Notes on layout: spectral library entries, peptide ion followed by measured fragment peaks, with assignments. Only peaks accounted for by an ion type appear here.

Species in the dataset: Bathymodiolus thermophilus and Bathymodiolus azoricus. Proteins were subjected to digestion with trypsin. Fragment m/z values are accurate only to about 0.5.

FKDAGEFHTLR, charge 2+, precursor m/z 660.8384
652.0   999 p-18^2
1045.5   964 y(9)
930.5   519 y(8)
859.5   443 y(7)
1046.6   427 y(9) 13C
673.4   341 y(5)
587.5   323 y(10)^2
648.4   304 b(6)
526.4   224 y(4)
931.5   199 y(8) 13C
932.4   199 b(8)
523.4   178 y(9)^2
391.3   156 b(3)
860.5   150 y(7) 13C
276.4   137 b(2)
389.3   128 y(3)
466.0   116 y(8)^2
1027.6   93 y(9)-18
674.4   86 y(5) 13C
802.5   85 y(6)
527.3   77 y(4) 13C
1146.7   62 b(10)
795.5   60 b(7)
444.3   55 b(4)-18
392.4   50 b(3) 13C
649.3   49 b(6) 13C
501.3   43 b(5)-18
1028.4   43 y(9)-18 13C
1033.5   43 b(9)
933.5   39 b(8) 13C
904.5   38 a(8)
803.5   35 y(6) 13C
288.3   31 y(2)
462.3   31 b(4)
1034.5   31 b(9) 13C
How sure: 99%

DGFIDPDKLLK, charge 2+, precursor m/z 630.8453
573.3   999 y(10)^2
622.3   631 p-18^2
828.7   568 y(7)
713.6   500 y(6)
320.2   256 b(3)
1001.6   231 b(9)
548.3   219 b(5)
433.3   194 b(4)
941.6   150 y(8)
1114.7   137 b(10)
501.4   131 y(4)
1096.7   125 b(10)-18
471.5   100 y(8)^2
483.5   94 y(4)-18
760.4   87 b(7)
260.4   75 y(2)
How sure: 99%

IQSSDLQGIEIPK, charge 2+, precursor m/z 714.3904
705.3   999 p-18^2
1186.6   805 y(11)
1187.7   331 y(11) 13C
784.5   273 y(7)
1099.6   230 y(10)
486.3   225 y(4)
656.4   220 y(6)
1184.6   194 b(11)
1185.6   166 b(11) 13C
242.3   153 b(2)
897.6   144 y(8)
599.4   139 y(5)
1012.6   124 y(9)
244.3   115 y(2)
898.6   100 y(8) 13C
513.3   86 b(5)-18
755.4   81 b(7)-17
468.2   72 y(4)-18
1168.7   72 y(11)-18
How sure: 99%

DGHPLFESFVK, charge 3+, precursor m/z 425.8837
480.4   999 y(4)
398.9   954 b(7)^2
609.3   884 y(5)
520.3   721 b(5)
334.4   597 b(6)^2
379.0   427 y(6)^2
667.4   347 b(6)
591.4   301 y(5)-18
610.4   293 y(5) 13C
481.3   225 y(4) 13C
442.4   209 b(8)^2
484.1   206 y(8)^2
521.3   182 b(5) 13C
393.4   176 y(3)
565.5   147 b(10)^2
420.0   138 p-18^3
389.7   136 b(7)-18^2
592.4   132 y(5)-18 13C
407.3   119 b(4)
474.9   114 y(8)-18^2
305.3   111 y(5)^2
325.4   110 b(6)-18^2
147.1   88 y(1)
756.4   76 y(6)
668.4   75 b(6) 13C
394.4   55 y(3) 13C
How sure: 99%

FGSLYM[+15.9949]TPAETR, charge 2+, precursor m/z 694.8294
685.9   999 p-18^2
573.3   698 y(5)
984.4   664 y(8)
821.3   619 y(7)
674.3   488 y(6)
985.5   276 y(8) 13C
798.4   226 b(7)-18
822.3   191 y(7) 13C
583.7   174 y(10)-18^2
276.3   143 y(2)
568.2   135 b(5)
574.3   131 y(5) 13C
1113.4   127 b(10)
550.3   125 b(5)-18
675.4   109 y(6) 13C
816.3   99 b(7)
1095.5   76 b(10)-18
551.4   61 b(5)-18 13C
803.4   61 y(7)-18
715.4   56 b(6)
1096.7   53 b(10)-18 13C
569.3   50 b(5) 13C
799.5   46 b(7)-18 13C
1114.5   45 b(10) 13C
476.2   41 y(4)
817.4   40 b(7) 13C
205.2   31 b(2)
How sure: 99%

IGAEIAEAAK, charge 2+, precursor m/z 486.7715
602.4   999 y(6)
859.5   979 y(9)
802.5   732 y(8)
371.3   585 b(4)
731.4   563 y(7)
477.8   423 p-18^2
860.5   350 y(9) 13C
803.5   299 y(8) 13C
418.4   256 y(4)
171.1   252 b(2)
603.4   236 y(6) 13C
289.3   231 y(3)
732.4   205 y(7) 13C
401.9   181 y(8)^2
242.2   177 b(3)
555.5   117 b(6)
826.5   116 b(9)
201.1   108 y(2)-17
353.3   107 b(4)-18
466.3   105 b(5)-18
372.3   99 b(4) 13C
272.2   94 y(3)-17
684.5   75 b(7)
218.2   66 y(2)
713.4   57 y(7)-18
How sure: 99%